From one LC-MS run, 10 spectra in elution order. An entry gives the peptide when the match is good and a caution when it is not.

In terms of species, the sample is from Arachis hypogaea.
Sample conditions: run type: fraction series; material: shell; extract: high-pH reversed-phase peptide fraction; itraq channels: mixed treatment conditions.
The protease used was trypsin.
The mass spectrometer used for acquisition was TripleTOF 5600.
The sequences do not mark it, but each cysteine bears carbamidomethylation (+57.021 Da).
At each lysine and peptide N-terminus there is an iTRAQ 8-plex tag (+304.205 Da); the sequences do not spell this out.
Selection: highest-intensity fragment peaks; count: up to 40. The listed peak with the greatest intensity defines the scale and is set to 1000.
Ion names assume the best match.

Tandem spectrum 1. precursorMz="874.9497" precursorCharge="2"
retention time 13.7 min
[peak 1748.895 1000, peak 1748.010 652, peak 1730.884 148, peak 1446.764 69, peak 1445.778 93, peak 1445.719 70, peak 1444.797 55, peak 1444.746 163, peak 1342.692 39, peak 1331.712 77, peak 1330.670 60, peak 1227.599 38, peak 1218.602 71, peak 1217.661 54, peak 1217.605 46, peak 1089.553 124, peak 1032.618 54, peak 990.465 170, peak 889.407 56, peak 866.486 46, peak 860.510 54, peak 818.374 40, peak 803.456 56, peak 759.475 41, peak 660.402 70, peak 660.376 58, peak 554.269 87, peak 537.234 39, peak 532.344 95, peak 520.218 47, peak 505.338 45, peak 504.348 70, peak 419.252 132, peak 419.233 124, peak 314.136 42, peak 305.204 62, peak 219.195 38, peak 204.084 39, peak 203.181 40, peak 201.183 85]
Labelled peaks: 554.269 y5 | 818.374 y7 +TY | 889.407 y8 +A | 990.465 y9 +T | 1089.553 y10 +V | 1217.605 y11 +Q | 1330.670 y12 +L | 419.252 b1 +N | 532.344 b2 +L | 660.402 b3 +Q | 759.475 b4 +V | 860.510 b5 +T | 1032.618 b7 +AT | 1446.764 b11 | 537.234 y5-17 | 504.348 a2
Possible identities: {"NLQVTATYPD(-18.01)GQR": "85%"}
Error: -17.8 ppm

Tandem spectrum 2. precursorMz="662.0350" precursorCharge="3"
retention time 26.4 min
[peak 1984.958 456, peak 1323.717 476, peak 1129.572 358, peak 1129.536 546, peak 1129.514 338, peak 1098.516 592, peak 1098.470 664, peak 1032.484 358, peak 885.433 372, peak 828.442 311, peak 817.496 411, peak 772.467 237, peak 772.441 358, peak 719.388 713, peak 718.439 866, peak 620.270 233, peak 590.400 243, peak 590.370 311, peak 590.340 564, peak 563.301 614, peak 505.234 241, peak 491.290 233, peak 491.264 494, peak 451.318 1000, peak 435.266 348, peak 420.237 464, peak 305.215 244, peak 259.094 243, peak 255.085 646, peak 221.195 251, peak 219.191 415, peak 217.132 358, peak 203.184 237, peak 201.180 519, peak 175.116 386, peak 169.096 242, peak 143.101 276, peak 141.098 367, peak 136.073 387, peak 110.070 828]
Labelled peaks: 451.318 y1 +K | 590.370 b3 +TLA | 718.439 b4 +Q | 817.496 b5 +V | 305.215 tag ion
Possible identities: {"TLAQVLGSEEEAK at M+1": "40%", "EIRQEREESAK at M+1": "5%"}
More than one peptide fits the precursor and some of the fragments.

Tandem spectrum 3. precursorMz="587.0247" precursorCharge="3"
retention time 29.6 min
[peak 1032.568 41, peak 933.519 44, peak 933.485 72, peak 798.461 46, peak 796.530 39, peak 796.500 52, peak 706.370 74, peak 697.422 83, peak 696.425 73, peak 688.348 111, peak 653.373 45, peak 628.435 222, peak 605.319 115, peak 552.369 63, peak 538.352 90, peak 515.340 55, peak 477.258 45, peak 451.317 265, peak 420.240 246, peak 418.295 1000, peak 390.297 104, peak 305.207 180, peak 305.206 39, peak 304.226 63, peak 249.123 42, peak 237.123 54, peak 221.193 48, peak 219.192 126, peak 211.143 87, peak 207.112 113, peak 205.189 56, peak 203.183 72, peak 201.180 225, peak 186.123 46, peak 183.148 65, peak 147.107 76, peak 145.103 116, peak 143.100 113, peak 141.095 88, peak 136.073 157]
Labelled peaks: 451.317 y1 +K | 552.369 y2 +T | 696.425 y4 +GS | 418.295 b1 +I | 515.340 b2 +P | 628.435 b3 +L | 796.530 b5-18 | 390.297 a1 | 697.422 y4 iso1
Possible identities: {"IPLVSFTGSTK at M+1": "99%"}

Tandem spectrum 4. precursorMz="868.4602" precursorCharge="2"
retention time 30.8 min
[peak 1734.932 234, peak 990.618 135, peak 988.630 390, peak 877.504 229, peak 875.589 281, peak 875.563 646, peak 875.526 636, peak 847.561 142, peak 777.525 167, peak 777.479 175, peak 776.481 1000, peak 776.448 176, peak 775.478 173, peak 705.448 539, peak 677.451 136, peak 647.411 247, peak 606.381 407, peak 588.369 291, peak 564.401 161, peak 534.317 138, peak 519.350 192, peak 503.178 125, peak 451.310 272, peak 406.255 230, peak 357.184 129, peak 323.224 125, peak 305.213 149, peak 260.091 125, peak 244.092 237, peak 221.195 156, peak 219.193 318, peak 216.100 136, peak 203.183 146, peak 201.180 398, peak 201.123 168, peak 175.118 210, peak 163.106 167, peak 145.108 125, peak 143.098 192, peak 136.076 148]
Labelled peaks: 406.255 b1 +T | 519.350 b2 +L | 606.381 b3 +S | 705.448 b4 +V | 776.481 b5 +A | 875.563 b6 +V | 988.630 b7 +I | 588.369 b3-18 | 677.451 a4 | 847.561 a6 | 305.213 tag ion | 777.479 b5 iso1
Possible identities: {"TLSVAVINESGDIN": "99%"}
Error: -14.3 ppm

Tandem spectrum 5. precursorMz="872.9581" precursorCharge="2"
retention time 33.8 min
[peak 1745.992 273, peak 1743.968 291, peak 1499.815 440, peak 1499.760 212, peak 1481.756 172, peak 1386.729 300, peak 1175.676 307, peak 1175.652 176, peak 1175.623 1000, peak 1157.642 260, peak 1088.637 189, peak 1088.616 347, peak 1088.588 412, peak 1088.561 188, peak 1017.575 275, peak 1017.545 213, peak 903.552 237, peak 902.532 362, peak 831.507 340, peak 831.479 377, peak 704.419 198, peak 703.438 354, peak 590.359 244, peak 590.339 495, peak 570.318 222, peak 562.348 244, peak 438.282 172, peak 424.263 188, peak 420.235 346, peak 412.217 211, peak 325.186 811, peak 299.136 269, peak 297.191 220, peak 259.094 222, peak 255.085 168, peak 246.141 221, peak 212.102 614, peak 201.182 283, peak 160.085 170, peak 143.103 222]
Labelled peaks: 246.141 y2 +LN | 570.318 y5 +PNL | 420.235 b1 +D | 590.339 b3 +GL | 703.438 b4 +L | 831.479 b5 +Q | 902.532 b6 +A | 1017.545 b7 +N(+0.98) | 1088.588 b8 +A | 1175.623 b9 +S | 1386.729 b11 +PN | 1499.815 b12 +L | 562.348 a3 | 212.102 internal PN | 299.136 internal SPN | 325.186 internal PNL | 412.217 internal SPNL
Possible identities: {"DGLLQAN(+0.98)ASPNLLN": "99%"}
Error: -16.8 ppm

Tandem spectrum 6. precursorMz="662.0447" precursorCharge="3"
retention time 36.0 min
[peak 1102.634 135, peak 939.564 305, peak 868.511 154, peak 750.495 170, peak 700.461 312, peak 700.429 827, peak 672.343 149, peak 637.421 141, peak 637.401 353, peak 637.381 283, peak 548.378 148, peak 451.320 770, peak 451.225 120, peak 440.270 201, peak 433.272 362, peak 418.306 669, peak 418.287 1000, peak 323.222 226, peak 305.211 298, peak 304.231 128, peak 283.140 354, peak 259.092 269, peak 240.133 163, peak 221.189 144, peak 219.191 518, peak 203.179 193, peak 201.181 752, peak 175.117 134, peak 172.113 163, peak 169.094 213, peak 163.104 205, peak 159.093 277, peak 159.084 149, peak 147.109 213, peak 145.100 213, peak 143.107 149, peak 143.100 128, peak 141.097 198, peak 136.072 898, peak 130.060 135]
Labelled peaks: 451.320 y1 +K | 637.401 y2 +W | 750.495 y3 +I | 418.306 b1 +L | 700.429 b4 +PGQ | 868.511 b6 +PA | 939.564 b7 +A | 1102.634 b8 +Y | 283.140 internal PGQ | 159.093 Imm-W
Possible identities: {"LPGQPAAYMIWK at M+1": "99%"}

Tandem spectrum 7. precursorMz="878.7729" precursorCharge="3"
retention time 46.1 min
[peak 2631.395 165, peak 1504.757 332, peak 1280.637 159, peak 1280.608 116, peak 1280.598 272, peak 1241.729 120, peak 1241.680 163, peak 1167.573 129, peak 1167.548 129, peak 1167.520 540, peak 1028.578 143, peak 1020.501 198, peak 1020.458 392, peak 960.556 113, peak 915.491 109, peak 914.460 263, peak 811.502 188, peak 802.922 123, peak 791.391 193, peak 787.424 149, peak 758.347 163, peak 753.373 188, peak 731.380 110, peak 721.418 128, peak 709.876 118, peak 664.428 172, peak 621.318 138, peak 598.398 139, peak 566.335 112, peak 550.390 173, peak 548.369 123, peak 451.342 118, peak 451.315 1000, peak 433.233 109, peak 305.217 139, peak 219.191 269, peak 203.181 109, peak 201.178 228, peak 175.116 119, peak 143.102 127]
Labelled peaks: 451.315 y1 +K | 550.390 y2 +V | 664.428 y3 +N | 811.502 y4 +F | 1241.680 y8 | 791.391 b5 | 1020.458 b8 +GN(+0.98)G | 1167.520 b9 +F | 1280.608 b10 +L
Possible identities: {"DGNAEGN(+0.98)GFLLLDSDFNVK": "95%"}
Error: -17.7 ppm

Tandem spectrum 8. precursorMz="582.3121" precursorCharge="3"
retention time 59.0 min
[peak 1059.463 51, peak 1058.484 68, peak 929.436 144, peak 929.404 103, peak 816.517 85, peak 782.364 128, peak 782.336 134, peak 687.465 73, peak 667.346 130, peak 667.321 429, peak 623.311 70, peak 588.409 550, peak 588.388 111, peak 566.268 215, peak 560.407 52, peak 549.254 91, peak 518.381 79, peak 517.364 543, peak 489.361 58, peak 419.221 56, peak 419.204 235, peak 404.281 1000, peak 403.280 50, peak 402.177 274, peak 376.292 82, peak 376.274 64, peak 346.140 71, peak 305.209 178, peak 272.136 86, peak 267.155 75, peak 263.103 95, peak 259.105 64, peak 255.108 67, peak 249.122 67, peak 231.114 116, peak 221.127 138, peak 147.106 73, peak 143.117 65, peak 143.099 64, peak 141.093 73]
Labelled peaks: 272.136 y2 +D(-18.01)R | 419.204 y3 +F | 566.268 y4 +F | 667.321 y5 +T | 782.336 y6 +D | 929.404 y7 +F | 404.281 b1 +V | 517.364 b2 +I | 588.409 b3 +A | 687.465 b4 +V | 816.517 b5 +E | 255.108 y2-17 | 402.177 y3-17 | 549.254 y4-17 | 376.292 a1 | 489.361 a2 | 560.407 a3 | 221.127 internal TF-28 | 231.114 internal TF-18 | 249.122 internal TF | 263.103 internal FD
Possible identities: {"VIAVEFDTFFD(-18.01)R": "85%"}
Error: +0.3 ppm

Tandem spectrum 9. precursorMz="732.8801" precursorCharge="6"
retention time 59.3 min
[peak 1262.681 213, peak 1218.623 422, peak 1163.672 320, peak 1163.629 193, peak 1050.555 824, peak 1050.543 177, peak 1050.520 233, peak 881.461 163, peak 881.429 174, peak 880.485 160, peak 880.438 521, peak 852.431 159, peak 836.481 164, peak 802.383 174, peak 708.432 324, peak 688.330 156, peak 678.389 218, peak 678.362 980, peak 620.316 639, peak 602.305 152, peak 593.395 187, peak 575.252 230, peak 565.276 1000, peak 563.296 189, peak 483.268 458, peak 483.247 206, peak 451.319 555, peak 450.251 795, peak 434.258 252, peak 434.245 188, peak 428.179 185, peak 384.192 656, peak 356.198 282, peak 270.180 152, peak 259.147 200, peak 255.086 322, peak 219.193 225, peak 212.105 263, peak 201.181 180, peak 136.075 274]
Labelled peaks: 450.251 y4 | 565.276 y5 +D | 678.362 y6 +I | 1218.623 y11 | 434.258 b1 +E | 563.296 b2 +E | 620.316 b3 +G | 880.438 b5 +PY | 1050.543 b7 +IG | 1163.629 b8 +L | 1262.681 b9 +V | 602.305 b3-18 | 212.105 internal PN | 270.180 internal GLV | 428.179 internal PSEN | 575.252 internal PNSFE | 688.330 internal PNSFEL | 136.075 Imm-Y
Possible identities: {"EEGPYIGLVIPNSFELNPLLQNPAYTPSENIIDFAGR": "90%"}
Error: -6.0 ppm

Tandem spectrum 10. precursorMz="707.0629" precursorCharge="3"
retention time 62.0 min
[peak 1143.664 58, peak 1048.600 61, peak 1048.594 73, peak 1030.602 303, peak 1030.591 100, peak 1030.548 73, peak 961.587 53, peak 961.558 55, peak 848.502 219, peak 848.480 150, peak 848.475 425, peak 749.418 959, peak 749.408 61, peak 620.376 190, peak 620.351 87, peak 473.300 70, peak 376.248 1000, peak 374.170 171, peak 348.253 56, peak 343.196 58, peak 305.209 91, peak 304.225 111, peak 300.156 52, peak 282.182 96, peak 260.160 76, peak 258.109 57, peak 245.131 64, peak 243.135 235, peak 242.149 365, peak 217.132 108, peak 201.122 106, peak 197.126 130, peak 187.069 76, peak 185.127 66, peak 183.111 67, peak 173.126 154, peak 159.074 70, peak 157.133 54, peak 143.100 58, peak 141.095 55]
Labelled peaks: 260.160 y2 +QI | 376.248 b1 +A | 473.300 b2 +P | 620.376 b3 +F | 749.418 b4 +E | 848.480 b5 +V | 961.558 b6 +L | 1048.600 b7 +S | 242.149 y2-18 | 243.135 y2-17 | 1030.591 b7-18 | 1143.664 b8-18 | 348.253 a1 | 157.133 internal LA-28 | 183.111 internal LS-18 | 185.127 internal LA | 201.122 internal LS | 374.170 internal PFE
Possible identities: {"APFEVLSLAGSIANALQI at M+1": "50%", "APFEVLSLAGSIAN(+0.98)ALQI": "40%"}
A deamidated peptide is hard to tell from a heavier isotope of the unmodified one.